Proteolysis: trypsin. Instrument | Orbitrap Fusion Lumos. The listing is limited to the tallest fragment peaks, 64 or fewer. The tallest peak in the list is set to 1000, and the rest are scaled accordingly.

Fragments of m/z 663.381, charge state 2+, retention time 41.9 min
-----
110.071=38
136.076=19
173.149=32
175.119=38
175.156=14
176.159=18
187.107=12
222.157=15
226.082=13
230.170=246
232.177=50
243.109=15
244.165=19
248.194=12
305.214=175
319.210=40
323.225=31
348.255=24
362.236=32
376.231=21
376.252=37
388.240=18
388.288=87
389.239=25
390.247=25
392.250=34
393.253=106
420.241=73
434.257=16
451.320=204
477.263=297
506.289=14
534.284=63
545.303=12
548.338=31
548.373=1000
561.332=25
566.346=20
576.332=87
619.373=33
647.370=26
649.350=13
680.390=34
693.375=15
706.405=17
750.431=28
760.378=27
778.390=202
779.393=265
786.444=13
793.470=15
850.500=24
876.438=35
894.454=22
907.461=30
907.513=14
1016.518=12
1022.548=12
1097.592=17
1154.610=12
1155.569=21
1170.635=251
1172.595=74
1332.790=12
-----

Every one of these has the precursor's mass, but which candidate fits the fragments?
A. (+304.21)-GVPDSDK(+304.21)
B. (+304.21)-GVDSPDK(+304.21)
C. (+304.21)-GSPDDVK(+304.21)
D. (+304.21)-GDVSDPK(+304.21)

D
Matched b and y ions: 3 for A, 5 for B, 2 for C and 7 for D.

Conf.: fairly confident
Peaks accounted for: 187.107 int(VS), 305.214 tag ion, 362.236 b1+, 451.320 y1+, 477.263 b2+, 548.338 a3+, 548.373 y2+, 576.332 b3+, 750.431 y4+, 760.378 b5-H2O+, 778.390 b5+